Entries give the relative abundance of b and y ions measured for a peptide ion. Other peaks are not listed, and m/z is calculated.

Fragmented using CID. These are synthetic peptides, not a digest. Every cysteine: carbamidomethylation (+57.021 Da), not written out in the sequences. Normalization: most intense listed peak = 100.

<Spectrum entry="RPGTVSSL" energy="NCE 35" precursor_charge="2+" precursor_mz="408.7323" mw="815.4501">
<mz>132.102 219.134 254.161 256.153 299.669 306.166 311.183 343.185 511.299 563.304 598.331 685.363</mz>
<intensity>29.0 62.0 32.0 3.0 3.0 32.0 4.0 38.0 79.0 9.0 94.0 100.0</intensity>
<assignment>"y1" "y2" "b2" "b5++" "b6++" "y3" "b3" "b7++" "b5" "y6" "b6" "b7"</assignment>
</Spectrum>

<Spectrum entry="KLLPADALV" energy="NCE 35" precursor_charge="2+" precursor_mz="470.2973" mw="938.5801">
<mz>226.665 231.170 242.186 302.207 355.270 411.758 417.234 452.323 488.271 523.360 585.324 638.387 698.408 709.424 822.508</mz>
<intensity>2.0 8.0 2.0 4.0 100.0 75.0 6.0 65.0 6.0 4.0 53.0 4.0 4.0 28.0 73.0</intensity>
<assignment>"b4++" "y2" "b2" "y3" "b3" "b8++" "y4" "b4" "y5" "b5" "y6" "b6" "y7" "b7" "b8"</assignment>
</Spectrum>

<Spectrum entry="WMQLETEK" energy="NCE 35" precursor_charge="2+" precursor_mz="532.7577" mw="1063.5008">
<mz>276.155 318.127 374.198 377.203 446.186 506.246 559.270 619.330 688.312 747.388 878.429 918.403</mz>
<intensity>2.0 18.0 1.0 13.0 9.0 10.0 3.0 27.0 4.0 100.0 15.0 2.0</intensity>
<assignment>"y2" "b2" "y6++" "y3" "b3" "y4" "b4" "y5" "b5" "y6" "y7" "b7"</assignment>
</Spectrum>

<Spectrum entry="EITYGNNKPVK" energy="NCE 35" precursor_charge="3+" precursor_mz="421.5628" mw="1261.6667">
<mz>293.190 343.234 344.182 350.211 378.722 460.727 471.329 510.777</mz>
<intensity>2.0 4.0 1.0 2.0 100.0 48.0 13.0 50.0</intensity>
<assignment>"y5++" "y3" "b3" "y6++" "y7++" "b8++" "y4" "y9++"</assignment>
</Spectrum>

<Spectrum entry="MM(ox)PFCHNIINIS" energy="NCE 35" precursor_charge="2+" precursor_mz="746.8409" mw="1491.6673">
<mz>333.177 446.261 485.742 524.214 580.756 607.803 637.778 673.388 681.321 683.235 694.320 1047.421 1160.505 1214.599 1274.548</mz>
<intensity>2.0 1.0 1.0 5.0 4.0 2.0 58.0 2.0 2.0 2.0 100.0 6.0 13.0 2.0 2.0</intensity>
<assignment>"y3" "y4" "y8++" "b8++" "b9++" "y10++" "b10++" "y6" "y11++" "b5" "b11++" "b8" "b9" "y10" "b10"</assignment>
</Spectrum>

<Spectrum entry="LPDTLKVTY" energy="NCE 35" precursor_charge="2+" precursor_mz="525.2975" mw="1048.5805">
<mz>182.081 211.144 283.129 326.171 382.197 427.219 434.761 468.755 510.292 540.303 623.376 668.398 724.424 767.466 839.451 868.514 936.504</mz>
<intensity>7.0 4.0 9.0 3.0 1.0 3.0 7.0 100.0 6.0 4.0 6.0 3.0 8.0 9.0 18.0 11.0 8.0</intensity>
<assignment>"y1" "b2" "y2" "b3" "y3" "b4" "b8++" "y8++" "y4" "b5" "y5" "b6" "y6" "b7" "y7" "b8" "y8"</assignment>
</Spectrum>

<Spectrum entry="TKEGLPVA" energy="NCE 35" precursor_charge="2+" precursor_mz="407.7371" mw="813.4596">
<mz>189.123 230.150 286.176 313.679 359.193 363.213 399.260 416.214 456.282 529.298 585.324 626.351 713.419 725.419</mz>
<intensity>5.0 28.0 100.0 44.0 5.0 95.0 23.0 3.0 4.0 95.0 39.0 9.0 1.0 37.0</intensity>
<assignment>"y2" "b2" "y3" "b6++" "b3" "b7++" "y4" "b4" "y5" "b5" "y6" "b6" "y7" "b7"</assignment>
</Spectrum>

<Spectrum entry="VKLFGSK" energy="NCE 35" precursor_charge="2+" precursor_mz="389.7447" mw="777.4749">
<mz>147.113 228.171 291.166 340.211 341.255 438.235 488.323 551.319 632.377 679.414</mz>
<intensity>1.0 16.0 4.0 20.0 5.0 15.0 1.0 100.0 2.0 9.0</intensity>
<assignment>"y1" "b2" "y3" "y6++" "b3" "y4" "b4" "y5" "b6" "y6"</assignment>
</Spectrum>

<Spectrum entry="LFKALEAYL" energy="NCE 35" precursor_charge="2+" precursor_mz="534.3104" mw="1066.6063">
<mz>261.160 295.165 366.202 387.231 389.255 404.234 460.292 468.763 477.768 495.245 573.376 608.329 679.366 702.419 773.456 807.461 936.519 954.529</mz>
<intensity>28.0 45.0 20.0 5.0 25.0 10.0 26.0 100.0 25.0 53.0 57.0 6.0 20.0 44.0 62.0 67.0 88.0 7.0</intensity>
<assignment>"b2" "y2" "y3" "b7++" "b3" "y7++" "b4" "b8++" "y8++" "y4" "b5" "y5" "y6" "b6" "b7" "y7" "b8" "y8"</assignment>
</Spectrum>

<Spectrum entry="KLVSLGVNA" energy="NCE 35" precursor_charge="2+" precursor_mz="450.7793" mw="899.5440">
<mz>204.098 242.186 271.189 303.166 341.255 349.234 360.188 406.255 428.287 473.272 541.371 560.304 598.392 659.372 697.461 811.504</mz>
<intensity>47.0 6.0 6.0 4.0 71.0 13.0 33.0 68.0 41.0 11.0 54.0 61.0 15.0 9.0 100.0 13.0</intensity>
<assignment>"y2" "b2" "b5++" "y3" "b3" "b7++" "y4" "b8++" "b4" "y5" "b5" "y6" "b6" "y7" "b7" "b8"</assignment>
</Spectrum>